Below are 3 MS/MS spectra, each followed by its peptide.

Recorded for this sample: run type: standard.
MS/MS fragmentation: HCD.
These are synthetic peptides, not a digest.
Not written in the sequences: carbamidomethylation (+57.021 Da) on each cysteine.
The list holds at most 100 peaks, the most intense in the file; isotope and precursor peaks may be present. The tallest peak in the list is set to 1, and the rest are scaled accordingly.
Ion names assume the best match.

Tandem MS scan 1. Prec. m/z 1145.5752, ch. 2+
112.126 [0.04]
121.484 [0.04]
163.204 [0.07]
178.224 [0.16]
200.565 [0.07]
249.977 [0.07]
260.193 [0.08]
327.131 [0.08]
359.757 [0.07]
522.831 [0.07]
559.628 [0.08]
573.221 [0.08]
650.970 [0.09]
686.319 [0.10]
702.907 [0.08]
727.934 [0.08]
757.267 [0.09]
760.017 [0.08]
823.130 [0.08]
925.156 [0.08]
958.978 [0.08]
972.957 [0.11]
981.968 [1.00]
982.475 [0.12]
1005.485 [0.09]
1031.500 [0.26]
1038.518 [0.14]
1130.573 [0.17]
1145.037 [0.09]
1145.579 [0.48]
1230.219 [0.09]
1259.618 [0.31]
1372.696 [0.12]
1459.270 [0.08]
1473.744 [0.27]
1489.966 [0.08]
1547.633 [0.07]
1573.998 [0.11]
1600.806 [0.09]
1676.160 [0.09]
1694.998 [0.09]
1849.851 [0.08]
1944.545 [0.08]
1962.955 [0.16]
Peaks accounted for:
y2: 260.193
y10: 1031.500
y11: 1130.573
y12: 1259.618
y13: 1372.696
y14: 1473.744
y18: 1962.955
y18^2: 981.968
y19^2: 1038.518
y18-H2O^2: 972.957
prec^2: 1145.579
int. PDN: 327.131
y18^2+i: 982.475
Candidates:
#1 ITIPDNYTIEVEAENGDGVIK (highly likely)

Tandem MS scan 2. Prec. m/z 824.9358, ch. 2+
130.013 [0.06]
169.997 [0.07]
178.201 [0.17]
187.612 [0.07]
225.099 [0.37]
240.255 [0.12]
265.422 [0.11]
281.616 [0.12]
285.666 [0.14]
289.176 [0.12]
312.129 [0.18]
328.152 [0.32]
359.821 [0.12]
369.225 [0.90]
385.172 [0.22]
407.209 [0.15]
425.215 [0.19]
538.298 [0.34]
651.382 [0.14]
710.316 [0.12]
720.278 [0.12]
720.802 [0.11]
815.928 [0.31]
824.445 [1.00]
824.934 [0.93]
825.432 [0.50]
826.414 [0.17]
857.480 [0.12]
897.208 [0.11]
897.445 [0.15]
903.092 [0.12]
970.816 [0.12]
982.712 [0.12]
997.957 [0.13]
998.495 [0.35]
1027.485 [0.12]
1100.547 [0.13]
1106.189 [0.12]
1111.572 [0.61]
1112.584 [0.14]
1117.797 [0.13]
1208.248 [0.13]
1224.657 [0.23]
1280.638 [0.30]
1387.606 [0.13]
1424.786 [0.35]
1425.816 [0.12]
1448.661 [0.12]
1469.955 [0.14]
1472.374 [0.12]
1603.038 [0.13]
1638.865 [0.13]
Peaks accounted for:
y3: 369.225
y9: 897.445
y10: 998.495
y11: 1111.572
y12: 1224.657
y14: 1424.786
b2: 225.099
b3: 312.129
b4: 425.215
b5: 538.298
b6: 651.382
b13: 1280.638
b4-H2O: 407.209
prec-H2O^2: 815.928
prec^2: 824.934
prec^2+i: 825.432
y11+i: 1112.584
Candidates:
#1 SHSLILTALDGGDPPR (highly likely)

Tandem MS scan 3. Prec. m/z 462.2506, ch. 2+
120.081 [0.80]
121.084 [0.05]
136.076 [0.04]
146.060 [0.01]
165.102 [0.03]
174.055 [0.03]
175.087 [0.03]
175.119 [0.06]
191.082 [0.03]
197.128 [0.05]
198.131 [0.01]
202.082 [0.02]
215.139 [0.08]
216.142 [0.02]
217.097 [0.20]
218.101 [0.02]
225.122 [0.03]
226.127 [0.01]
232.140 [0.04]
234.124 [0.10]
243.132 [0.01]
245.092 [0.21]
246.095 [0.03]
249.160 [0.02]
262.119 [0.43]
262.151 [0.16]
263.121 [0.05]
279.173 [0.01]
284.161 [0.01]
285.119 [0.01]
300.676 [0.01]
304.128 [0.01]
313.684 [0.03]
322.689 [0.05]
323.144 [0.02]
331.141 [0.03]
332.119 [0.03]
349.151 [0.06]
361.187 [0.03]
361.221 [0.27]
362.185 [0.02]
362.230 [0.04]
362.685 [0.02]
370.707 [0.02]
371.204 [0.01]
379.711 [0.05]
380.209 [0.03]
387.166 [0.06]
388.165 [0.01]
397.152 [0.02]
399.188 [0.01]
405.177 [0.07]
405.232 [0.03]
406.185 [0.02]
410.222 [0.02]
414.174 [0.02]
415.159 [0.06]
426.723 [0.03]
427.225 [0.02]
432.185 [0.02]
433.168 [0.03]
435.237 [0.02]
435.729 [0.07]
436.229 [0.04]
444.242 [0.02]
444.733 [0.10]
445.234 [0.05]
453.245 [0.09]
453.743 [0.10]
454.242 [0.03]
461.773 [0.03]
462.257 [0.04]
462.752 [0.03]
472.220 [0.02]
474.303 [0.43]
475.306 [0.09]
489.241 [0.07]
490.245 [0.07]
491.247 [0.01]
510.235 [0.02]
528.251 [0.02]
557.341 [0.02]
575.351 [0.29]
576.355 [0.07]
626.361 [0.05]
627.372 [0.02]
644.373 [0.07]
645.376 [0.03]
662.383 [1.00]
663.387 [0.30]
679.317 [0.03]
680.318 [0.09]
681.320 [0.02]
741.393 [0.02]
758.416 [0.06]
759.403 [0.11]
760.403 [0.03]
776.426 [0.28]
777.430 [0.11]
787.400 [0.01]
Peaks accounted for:
y1: 175.119
y2: 262.151
y3: 361.221
y4: 474.303
y5: 575.351
y6: 662.383
y7: 776.426
b2: 262.119
b3: 349.151
y5-H2O: 557.341
y5-H2O^2: 279.173
y6-H2O: 644.373
y6-H2O^2: 322.689
y7-H2O: 758.416
y7-NH3: 759.403
y7-H2O^2: 379.711
b2-NH3: 245.092
b3-H2O: 331.141
b4-H2O: 432.185
b4-NH3: 433.168
a2: 234.124
prec-H2O^2: 453.245
int. TL-H2O: 197.128
int. NS: 202.082
int. TL: 215.139
imm F: 120.081
imm F+i: 121.084
int. TL-H2O+i: 198.131
int. TL+i: 216.142
b2-NH3+i: 246.095
b2+i: 263.121
y7-H2O^2+i: 380.209
prec-H2O^2+i: 453.743
prec-H2O^2+2i: 454.242
y4+i: 475.306
y5+i: 576.355
y6-H2O+i: 645.376
y6+i: 663.387
y7-NH3+i: 760.403
y7+i: 777.430
Candidates:
#1 FNSTLVSR (almost certain)